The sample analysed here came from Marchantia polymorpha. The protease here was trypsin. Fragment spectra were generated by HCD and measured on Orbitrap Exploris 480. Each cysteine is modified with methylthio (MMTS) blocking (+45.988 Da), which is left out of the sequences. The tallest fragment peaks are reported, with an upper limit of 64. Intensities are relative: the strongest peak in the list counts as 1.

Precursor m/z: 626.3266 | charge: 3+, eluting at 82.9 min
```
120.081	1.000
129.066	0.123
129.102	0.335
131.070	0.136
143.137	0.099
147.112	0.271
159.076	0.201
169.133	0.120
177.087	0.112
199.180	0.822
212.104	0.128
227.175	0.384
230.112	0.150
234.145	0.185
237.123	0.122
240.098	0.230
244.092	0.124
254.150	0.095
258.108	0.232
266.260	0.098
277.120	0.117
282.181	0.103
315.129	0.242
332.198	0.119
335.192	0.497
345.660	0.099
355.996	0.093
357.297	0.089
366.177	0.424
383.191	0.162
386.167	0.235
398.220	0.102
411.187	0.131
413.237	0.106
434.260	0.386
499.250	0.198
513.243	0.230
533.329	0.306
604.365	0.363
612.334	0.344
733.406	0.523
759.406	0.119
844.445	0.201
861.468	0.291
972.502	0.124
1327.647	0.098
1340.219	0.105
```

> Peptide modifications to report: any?
Nope.

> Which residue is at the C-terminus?
That is lysine (K).

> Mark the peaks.
147.112: y1
234.145: y2
335.192: y3
434.260: y4
533.329: y5
604.365: y6
733.406: y7
861.468: y8
227.175: b2
413.237: b4
612.334: b6
759.406: b7
129.102: y1-18
844.445: y8-17
972.502: y9-17
199.180: a2
230.112: internal EQ-28
240.098: internal EQ-18
244.092: internal DQ
258.108: internal EQ
277.120: internal FE
315.129: internal ADQ
386.167: internal EQQ
120.081: Imm-F

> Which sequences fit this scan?
LLADQAFEQQEAVVTSK [near certain, 99%]